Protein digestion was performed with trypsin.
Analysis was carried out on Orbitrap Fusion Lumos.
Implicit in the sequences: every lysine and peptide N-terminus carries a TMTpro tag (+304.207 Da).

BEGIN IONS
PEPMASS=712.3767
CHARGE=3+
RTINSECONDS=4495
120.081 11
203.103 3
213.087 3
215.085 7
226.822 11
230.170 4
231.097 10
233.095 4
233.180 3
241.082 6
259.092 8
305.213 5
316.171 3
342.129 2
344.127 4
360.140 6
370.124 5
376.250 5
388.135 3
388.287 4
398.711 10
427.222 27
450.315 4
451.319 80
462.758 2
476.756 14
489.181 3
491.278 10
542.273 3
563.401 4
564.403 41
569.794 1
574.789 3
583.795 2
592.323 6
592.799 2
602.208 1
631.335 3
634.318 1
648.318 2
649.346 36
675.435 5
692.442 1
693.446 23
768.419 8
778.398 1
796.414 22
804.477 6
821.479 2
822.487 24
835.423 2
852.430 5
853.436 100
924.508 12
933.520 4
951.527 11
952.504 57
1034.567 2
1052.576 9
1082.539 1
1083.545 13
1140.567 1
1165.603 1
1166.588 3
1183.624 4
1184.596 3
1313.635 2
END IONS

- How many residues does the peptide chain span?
  Length: 14 residues.

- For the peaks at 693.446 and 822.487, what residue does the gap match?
  Difference 129.041, in line with glutamate (E) (residue mass 129.043).

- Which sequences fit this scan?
  ADTGFGVMTEEELK
Posterior probability: 0.99

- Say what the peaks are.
  F immonium (120.081); internal TE-CO (203.103); internal TE-H2O (213.087); internal MT-H2O (215.085); internal TE (231.097); internal MT (233.095); internal EE-H2O (241.082); internal EE (259.092); tag ion (305.213); internal TEE-H2O (342.129); internal TEE (360.140); internal EEE-H2O (370.124); b_1 (376.250); internal EEE (388.135); y_1 (451.319); internal TEEE (489.181); b_2 (491.278); y_2 (564.403); y_7-NH3++ (583.795); b_3 (592.323); b_4-H2O (631.335); b_4 (649.346); y_3-H2O (675.435); y_3 (693.446); a_5 (768.419); b_5-H2O (778.398); b_5 (796.414); y_4-H2O (804.477); y_4 (822.487); b_6-H2O (835.423); b_6 (853.436); a_7 (924.508); y_5-H2O (933.520); y_5 (951.527); b_7 (952.504); y_6-H2O (1034.567); y_6 (1052.576); b_8 (1083.545); y_7-H2O (1165.603); b_9-H2O (1166.588); y_7 (1183.624); b_9 (1184.596); b_10 (1313.635)

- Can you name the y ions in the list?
  y1, y2, y3, y4, y5, y6 and y7.